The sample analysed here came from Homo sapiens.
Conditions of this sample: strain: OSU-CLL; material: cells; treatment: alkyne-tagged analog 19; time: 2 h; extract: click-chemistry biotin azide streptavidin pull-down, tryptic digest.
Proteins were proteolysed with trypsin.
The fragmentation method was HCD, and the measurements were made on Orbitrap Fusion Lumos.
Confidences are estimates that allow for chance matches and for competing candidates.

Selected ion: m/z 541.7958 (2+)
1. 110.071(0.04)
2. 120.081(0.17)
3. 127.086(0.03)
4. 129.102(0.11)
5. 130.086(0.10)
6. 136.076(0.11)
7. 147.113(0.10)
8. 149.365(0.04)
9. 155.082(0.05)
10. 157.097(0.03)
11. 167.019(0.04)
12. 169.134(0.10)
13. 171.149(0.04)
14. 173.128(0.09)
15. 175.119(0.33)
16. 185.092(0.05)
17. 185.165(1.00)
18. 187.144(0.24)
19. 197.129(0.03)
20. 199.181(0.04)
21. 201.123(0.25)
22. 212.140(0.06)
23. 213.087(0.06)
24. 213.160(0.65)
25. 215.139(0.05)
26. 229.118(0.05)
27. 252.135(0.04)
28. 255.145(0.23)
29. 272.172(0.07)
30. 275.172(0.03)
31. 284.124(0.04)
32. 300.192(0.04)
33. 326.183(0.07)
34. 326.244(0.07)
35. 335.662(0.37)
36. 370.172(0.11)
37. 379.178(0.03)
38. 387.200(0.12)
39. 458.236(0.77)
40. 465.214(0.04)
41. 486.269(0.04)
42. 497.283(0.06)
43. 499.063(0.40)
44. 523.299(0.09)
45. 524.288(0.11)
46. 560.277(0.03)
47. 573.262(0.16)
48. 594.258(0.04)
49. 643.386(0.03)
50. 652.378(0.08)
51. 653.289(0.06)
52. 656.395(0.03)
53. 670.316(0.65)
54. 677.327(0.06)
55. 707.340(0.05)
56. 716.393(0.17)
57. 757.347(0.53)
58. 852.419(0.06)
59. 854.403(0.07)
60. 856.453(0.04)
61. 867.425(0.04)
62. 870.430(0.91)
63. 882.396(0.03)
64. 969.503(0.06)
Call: LVLSPDAPDR (almost certain)
Chemical formula: C47H79N13O16
Theoretical neutral mass: 1081.5768 Da
Intensity explained: 66%
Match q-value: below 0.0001
Observed mass: 1081.577 Da
Order taken from the database: P8-D9
Annotation:
1. 110.071(0.04) (?)
2. 120.081(0.17) (?)
3. 127.086(0.03) (?)
4. 129.102(0.11) (?)
5. 130.086(0.10) (?)
6. 136.076(0.11) (?)
7. 147.113(0.10) (?)
8. 149.365(0.04) (?)
9. 155.082(0.05) (?)
10. 157.097(0.03) (internal SP-CO)
11. 167.019(0.04) (?)
12. 169.134(0.10) (?)
13. 171.149(0.04) (?)
14. 173.128(0.09) (internal LS-CO)
15. 175.119(0.33) (y1)
16. 185.092(0.05) (internal SP)
17. 185.165(1.00) (a2)
18. 187.144(0.24) (?)
19. 197.129(0.03) (?)
20. 199.181(0.04) (?)
21. 201.123(0.25) (internal LS)
22. 212.140(0.06) (?)
23. 213.087(0.06) (internal PD)
24. 213.160(0.65) (b2)
25. 215.139(0.05) (?)
26. 229.118(0.05) (?)
27. 252.135(0.04) (?)
28. 255.145(0.23) (?)
29. 272.172(0.07) (?)
30. 275.172(0.03) (?)
31. 284.124(0.04) (internal PDA)
32. 300.192(0.04) (internal VLS)
33. 326.183(0.07) (?)
34. 326.244(0.07) (b3)
35. 335.662(0.37) (y6^2)
36. 370.172(0.11) (y3-NH3)
37. 379.178(0.03) (y7^2)
38. 387.200(0.12) (y3)
39. 458.236(0.77) (y4)
40. 465.214(0.04) (?)
41. 486.269(0.04) (?)
42. 497.283(0.06) (?)
43. 499.063(0.40) (?)
44. 523.299(0.09) (?)
45. 524.288(0.11) (?)
46. 560.277(0.03) (?)
47. 573.262(0.16) (y5)
48. 594.258(0.04) (?)
49. 643.386(0.03) (?)
50. 652.378(0.08) (?)
51. 653.289(0.06) (y6-NH3)
52. 656.395(0.03) (?)
53. 670.316(0.65) (y6)
54. 677.327(0.06) (?)
55. 707.340(0.05) (?)
56. 716.393(0.17) (?)
57. 757.347(0.53) (y7)
58. 852.419(0.06) (y8-H2O)
59. 854.403(0.07) (?)
60. 856.453(0.04) (?)
61. 867.425(0.04) (?)
62. 870.430(0.91) (y8)
63. 882.396(0.03) (?)
64. 969.503(0.06) (y9)